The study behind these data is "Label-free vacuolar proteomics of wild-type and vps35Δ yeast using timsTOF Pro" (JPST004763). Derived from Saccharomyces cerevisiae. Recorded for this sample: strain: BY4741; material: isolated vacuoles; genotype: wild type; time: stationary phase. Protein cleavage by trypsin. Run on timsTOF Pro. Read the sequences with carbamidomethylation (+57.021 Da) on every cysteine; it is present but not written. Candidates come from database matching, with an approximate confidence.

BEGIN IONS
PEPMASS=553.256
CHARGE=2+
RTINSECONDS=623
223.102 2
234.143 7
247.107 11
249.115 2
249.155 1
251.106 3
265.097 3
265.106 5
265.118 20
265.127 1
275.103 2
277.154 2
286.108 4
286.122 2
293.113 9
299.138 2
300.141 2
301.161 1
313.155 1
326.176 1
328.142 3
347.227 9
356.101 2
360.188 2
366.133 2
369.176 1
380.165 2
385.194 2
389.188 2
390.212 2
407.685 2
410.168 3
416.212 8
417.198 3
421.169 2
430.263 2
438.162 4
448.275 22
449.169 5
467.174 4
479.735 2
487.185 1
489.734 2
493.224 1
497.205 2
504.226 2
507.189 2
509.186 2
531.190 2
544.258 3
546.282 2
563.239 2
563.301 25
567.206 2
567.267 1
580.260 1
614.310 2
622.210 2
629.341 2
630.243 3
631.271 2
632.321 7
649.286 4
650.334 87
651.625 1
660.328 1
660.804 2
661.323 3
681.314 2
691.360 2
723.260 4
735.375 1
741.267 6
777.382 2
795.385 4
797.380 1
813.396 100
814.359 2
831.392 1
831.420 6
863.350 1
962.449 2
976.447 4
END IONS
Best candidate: EYYSDTLSK, 99%
Modified residues: none
Molecular formula: C49H72N10O19
Intensity explained: 66%
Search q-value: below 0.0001
Protein: Protein disulfide isomerase MPD2 (MPD2, Q99316)
Residues: 209-217
Protein's organism: Saccharomyces cerevisiae
Neutral mass: 1104.497 Da
Residues the ladder does not order: E1-Y2, S8-K9
Fragment assignments:
234.143: y2+
347.227: y3+
448.275: y4+
563.301: y5+
650.334: y6+
813.396: y7+
293.113: b2+
430.263: y4-H2O+
632.321: y6-H2O+
795.385: y7-H2O+
275.103: b2-H2O+
438.162: b3-H2O+
741.267: b6-H2O+
265.118: a2+
417.198: internal-SDTL
467.174: internal-YSDT